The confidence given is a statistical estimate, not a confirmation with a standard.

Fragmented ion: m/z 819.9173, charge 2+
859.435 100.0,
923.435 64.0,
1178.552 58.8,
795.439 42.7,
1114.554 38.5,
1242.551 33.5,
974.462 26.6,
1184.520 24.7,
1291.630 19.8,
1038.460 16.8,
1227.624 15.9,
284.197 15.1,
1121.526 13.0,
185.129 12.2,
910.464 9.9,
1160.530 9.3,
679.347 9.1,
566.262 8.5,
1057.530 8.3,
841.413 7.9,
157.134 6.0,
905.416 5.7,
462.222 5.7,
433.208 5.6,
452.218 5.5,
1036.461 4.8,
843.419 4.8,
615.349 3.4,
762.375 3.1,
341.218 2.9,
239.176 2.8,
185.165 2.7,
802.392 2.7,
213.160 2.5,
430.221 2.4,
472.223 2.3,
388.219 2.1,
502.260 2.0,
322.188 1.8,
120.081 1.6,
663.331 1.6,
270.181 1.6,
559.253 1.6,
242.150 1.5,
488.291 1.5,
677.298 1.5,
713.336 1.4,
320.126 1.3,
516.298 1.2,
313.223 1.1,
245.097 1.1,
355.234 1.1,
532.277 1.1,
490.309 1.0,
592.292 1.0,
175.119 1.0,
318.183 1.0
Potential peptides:
- AIVLGFDPM(ox)LNSM(ox)AK 0.99
Modifications: oxidation on M9 and oxidation on M13
Molecular formula: C72H119N17O22S2
Calculated monoisotopic mass: 1637.8157 Da
Mass error: +2.7 ppm
Intensity explained: 75%
Bonds covered: 8 of 14
Order not shown by the fragments: A1-I2, G5-F6, P8-M9, S12-K15
Labelled peaks:
452.218 y(4)+
566.262 y(5)+
679.347 y(6)+
923.435 y(8)+
462.222 y(8)++
1038.460 y(9)+
1242.551 y(11)+
185.129 b(2)+
284.197 b(3)+
388.219 y(4)-CH4SO+
502.260 y(5)-CH4SO+
615.349 y(6)-CH4SO+
859.435 y(8)-CH4SO+
905.416 y(8)-H2O+
430.221 y(8)-CH4SO++
974.462 y(9)-CH4SO+
1121.526 y(10)-CH4SO+
1178.552 y(11)-CH4SO+
1291.630 y(12)-CH4SO+
795.439 b(8)-H2O+
157.134 a(2)+
270.181 internal VLG
318.183 internal LGF
320.126 internal GFD
433.208 internal LGFD
472.223 internal PM(ox)LN
559.253 internal PM(ox)LNS
120.081 immonium F

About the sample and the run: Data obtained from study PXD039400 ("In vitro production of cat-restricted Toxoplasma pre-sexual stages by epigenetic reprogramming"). The study's record names Homo sapiens and Toxoplasma gondii RH. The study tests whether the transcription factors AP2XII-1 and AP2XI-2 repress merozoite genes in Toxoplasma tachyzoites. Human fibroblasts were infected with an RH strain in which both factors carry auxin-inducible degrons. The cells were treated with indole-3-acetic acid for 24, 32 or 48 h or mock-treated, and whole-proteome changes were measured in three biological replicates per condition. Recorded for this sample: strain: RH AP2XII-1 mAID / AP2XI-2 mAID; material: infected human foreskin fibroblast cells; genotype: AP2XII-1 and AP2XI-2 conditional double knockdown (auxin-inducible degron); treatment: indole-3-acetic acid (AP2 depletion); time: 48 h; medium: DMEM with 10% fetal bovine serum. Protein digestion was performed with trypsin. The mass spectrometer was Q Exactive HF.